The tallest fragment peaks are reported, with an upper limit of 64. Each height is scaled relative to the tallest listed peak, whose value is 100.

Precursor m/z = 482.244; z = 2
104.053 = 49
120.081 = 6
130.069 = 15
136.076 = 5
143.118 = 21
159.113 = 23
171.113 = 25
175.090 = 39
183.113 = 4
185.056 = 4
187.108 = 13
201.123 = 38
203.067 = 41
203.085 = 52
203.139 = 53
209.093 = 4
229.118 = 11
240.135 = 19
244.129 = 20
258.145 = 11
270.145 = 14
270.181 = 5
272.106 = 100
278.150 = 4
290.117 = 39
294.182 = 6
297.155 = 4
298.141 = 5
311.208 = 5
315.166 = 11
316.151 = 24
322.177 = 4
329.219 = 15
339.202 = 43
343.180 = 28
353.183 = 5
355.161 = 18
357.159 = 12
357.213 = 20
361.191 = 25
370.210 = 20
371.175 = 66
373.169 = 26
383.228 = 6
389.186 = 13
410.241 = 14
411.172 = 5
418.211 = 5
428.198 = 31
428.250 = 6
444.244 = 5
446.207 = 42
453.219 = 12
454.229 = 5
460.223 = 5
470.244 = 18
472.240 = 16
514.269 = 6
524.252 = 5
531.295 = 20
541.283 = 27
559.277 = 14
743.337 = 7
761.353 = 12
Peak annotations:
  203.139 y2
  203.085 b2
  290.117 b3
  389.186 b4
  446.207 b5
  761.353 b8
  272.106 b3-H2O
  371.175 b4-H2O
  428.198 b5-H2O
  541.283 b6-H2O
  743.337 b8-H2O
  175.090 a2
  361.191 a4
  418.211 a5
  143.118 internal GL-CO
  159.113 internal SV-CO
  171.113 internal GL
  183.113 internal LS-H2O
  185.056 internal SD-H2O
  187.108 internal SV
  201.123 internal LS
  203.067 internal SD
  229.118 internal DI
  240.135 internal ASV-H2O
  244.129 internal SVG
  258.145 internal ASV
  270.181 internal VGL
  298.141 internal LSD-H2O
  315.166 internal ASVG
  316.151 internal LSD
  357.213 internal SVGL
  373.169 internal GLSD
  104.053 imm M
Putative IDs:
  MASVGLSDIA 0.98
Formula: C40H70N10O15S | Calculated mass: 962.4743 Da | Matched intensity: 72% | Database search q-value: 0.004 | Source protein: Basement membrane-specific heparan sulfate proteoglycan core protein (HSPG2, P98160) | Position in protein: 702-711 | Protein's organism: Homo sapiens | Order taken from the database: M1-A2, L6-D8, I9-A10

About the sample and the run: The biological material was derived from Homo sapiens. The sample: material: brain microvessels; extract: tryptic peptides (FASP). Cleaved with trypsin. Instrument: Q Exactive HF (fragmentation by HCD).